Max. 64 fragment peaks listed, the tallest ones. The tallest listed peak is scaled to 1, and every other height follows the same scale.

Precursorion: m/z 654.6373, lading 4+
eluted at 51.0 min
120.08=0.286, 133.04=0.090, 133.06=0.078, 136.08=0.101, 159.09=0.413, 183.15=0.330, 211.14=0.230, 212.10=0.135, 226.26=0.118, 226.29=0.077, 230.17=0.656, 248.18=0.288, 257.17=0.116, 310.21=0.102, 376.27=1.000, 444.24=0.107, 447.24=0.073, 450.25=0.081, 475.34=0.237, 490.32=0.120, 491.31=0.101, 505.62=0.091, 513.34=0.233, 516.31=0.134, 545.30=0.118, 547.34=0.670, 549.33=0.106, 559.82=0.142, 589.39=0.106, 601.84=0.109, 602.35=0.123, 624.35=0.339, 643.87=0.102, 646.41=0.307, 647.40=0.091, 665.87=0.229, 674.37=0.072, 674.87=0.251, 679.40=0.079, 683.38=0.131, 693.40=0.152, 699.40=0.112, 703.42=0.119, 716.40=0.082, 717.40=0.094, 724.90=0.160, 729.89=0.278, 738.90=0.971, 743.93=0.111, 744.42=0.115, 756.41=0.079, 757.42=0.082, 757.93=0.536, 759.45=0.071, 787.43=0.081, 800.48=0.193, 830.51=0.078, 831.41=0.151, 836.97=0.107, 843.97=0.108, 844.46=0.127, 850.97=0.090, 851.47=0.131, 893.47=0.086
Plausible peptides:
1) [TMT6plex]-K[TMT6plex]VSEESETQPLVALVGNK[TMT6plex] (99%)
Modifications: a TMT 6/10/11-plex tag on the N-terminus, a TMT 6/10/11-plex tag on K1 and a TMT 6/10/11-plex tag on K18 | Chemical formula: C107[13C]12H202N25[15N]3O36 | Theoretical neutral mass: 2614.5150 Da | Mass error: +1.9 ppm | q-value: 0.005 | Protein match: Ras-related protein Rab-28 (RAB28, P51157) | Location: 113-130 | Neutral mass: 2614.520 Da | Residues whose order the peaks leave open: K1-E5, V12-L14
Matched peaks: 376.27 = y1+ | 490.32 = y2+ | 547.34 = y3+ | 646.41 = y4+ | 516.31 = b5++ | 559.82 = b6++ | 624.35 = b7++ | 674.87 = b8++ | 738.90 = b9++ | 787.43 = b10++ | 843.97 = b11++ | 513.34 = y8-NH3++ | 665.87 = b8-H2O++ | 729.89 = b9-H2O++ | 310.21 = internal PLV | 230.17 = whole tag | 844.46 = b11++ isotope

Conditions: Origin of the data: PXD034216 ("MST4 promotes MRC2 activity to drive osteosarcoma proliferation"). Origin (species): Homo sapiens. Conditions of this sample: strain: SaOS-2; material: osteosarcoma cells; tmt mix: MST4 overexpression and empty vector control, three replicates each. The enzyme used for digestion was trypsin. Setup: Orbitrap Fusion, HCD.